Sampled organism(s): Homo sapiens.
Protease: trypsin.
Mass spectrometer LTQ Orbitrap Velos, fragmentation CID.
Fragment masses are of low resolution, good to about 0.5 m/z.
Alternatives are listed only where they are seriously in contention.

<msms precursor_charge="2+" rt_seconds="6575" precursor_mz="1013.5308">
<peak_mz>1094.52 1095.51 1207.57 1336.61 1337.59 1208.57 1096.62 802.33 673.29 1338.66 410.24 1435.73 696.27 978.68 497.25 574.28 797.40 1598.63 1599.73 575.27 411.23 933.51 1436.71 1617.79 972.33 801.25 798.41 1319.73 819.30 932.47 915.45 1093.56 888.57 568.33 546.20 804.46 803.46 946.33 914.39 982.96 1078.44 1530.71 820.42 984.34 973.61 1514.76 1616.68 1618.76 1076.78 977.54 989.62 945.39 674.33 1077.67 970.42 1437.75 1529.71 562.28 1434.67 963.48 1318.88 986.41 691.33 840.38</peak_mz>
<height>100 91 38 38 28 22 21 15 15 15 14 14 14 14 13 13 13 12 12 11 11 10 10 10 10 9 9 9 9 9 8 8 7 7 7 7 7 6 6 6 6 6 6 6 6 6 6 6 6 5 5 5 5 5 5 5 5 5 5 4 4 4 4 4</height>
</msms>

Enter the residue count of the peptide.
Residues: 18.

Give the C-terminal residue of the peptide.
It is arginine (R).

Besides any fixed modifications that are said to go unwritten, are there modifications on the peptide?
Yes, it carries a heavy SILAC label on R18.

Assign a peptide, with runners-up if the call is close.
QALDYVELSPLTQASPQR[Label:13C(6)15N(4)]
ID confidence: 0.99

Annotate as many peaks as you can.
y4 at 497.25; y5 at 568.33; y6 at 696.27; y7 at 797.40; y10 at 1094.52; y11 at 1207.57; y12 at 1336.61; y13 at 1435.73; b7 at 819.30; b8 at 932.47; b14 at 1529.71; b15 at 1616.68; y9-H2O at 989.62; b5-NH3 at 574.28; b6-NH3 at 673.29; b7-H2O at 801.25; b7-NH3 at 802.33; b8-H2O at 914.39; b8-NH3 at 915.45; y3 or b4-H2O at 410.24; y14 or b15-H2O at 1598.63; b6-NH3 iso1 at 674.33; b7-NH3 iso1 at 803.46; b7 iso1 at 820.42; y11 iso1 at 1208.57; y12 iso1 at 1337.59; y13 iso1 at 1436.71

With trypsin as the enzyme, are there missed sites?
No missed sites.